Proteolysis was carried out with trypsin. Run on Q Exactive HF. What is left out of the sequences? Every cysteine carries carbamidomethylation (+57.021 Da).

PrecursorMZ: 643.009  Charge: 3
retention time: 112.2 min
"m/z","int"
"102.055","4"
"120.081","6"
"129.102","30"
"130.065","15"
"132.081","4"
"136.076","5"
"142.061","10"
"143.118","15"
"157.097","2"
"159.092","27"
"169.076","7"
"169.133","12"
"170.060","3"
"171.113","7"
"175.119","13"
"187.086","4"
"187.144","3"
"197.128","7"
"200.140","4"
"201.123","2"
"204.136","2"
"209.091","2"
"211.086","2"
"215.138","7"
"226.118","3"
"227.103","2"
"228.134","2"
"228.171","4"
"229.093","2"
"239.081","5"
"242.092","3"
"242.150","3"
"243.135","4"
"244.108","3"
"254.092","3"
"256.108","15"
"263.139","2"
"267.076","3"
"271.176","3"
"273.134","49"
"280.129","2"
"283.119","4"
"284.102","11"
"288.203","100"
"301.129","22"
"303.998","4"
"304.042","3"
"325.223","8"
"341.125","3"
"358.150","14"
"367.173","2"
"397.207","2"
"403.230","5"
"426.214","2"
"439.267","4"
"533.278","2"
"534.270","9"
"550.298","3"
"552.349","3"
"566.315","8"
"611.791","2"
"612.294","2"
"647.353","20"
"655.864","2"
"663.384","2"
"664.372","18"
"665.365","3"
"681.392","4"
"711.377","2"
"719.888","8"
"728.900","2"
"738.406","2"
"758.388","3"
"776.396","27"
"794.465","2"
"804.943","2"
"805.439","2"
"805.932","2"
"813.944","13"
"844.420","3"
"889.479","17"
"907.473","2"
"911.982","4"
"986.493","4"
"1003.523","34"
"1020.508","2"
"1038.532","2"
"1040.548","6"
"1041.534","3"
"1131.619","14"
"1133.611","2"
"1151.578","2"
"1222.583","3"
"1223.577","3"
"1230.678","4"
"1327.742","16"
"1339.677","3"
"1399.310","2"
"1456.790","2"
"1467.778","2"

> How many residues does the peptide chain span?
A total of 16 residues.

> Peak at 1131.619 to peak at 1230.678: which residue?
Gap: 99.059 | Match: valine (V) | Residue mass: 99.068

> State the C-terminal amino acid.
Arginine (R)

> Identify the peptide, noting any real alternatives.
NWGIEPVKNIELMDIR
Estimated probability: 98%

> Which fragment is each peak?
102.06  immonium E
143.12  GI-28 internal
159.09  immonium W
169.13  PV-28 internal
171.11  GI internal
175.12  y1
197.13  PV internal
200.14  NI-28 internal
209.09  EP-18 internal
215.14  IE-28 internal
227.10  EP internal
228.13  NI internal
228.17  VK internal
243.14  IE internal
244.11  WG internal
271.18  y2-17
273.13  a2
283.12  b2-18
284.10  b2-17
288.20  y2
301.13  b2
325.22  PVK internal
341.13  b3-17
358.15  b3
397.21  GIEP internal
403.23  y3
439.27  PVKN internal
534.27  y4
552.35  PVKNI internal
566.32  y9^2+
647.35  y5
655.86  y11-17^2+
664.37  y11^2+
681.39  PVKNIE internal
719.89  y12-18^2+
728.90  y12^2+
758.39  y6-18
776.40  y6
804.94  y14-18^2+
805.44  y14-17^2+
813.94  y14^2+
889.48  y7
907.47  b8-17
986.49  y8-17
1003.52  y8
1038.53  b9
1131.62  y9
1133.61  b10-18
1230.68  y10
1327.74  y11
1456.79  y12

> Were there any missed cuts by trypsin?
The enzyme failed to cut after K8, giving a count of 1.

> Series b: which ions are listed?
b2, b3 and b9.

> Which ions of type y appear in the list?
y1, y2, y3, y4, y5, y6, y7, y8, y9, y10, y11, y12 and y14.

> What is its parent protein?
Band 7 domain-containing protein (HCBAA847_1695, A0AAI8QHL2), residues 166 to 181 (other genes whose proteins hold it: 1).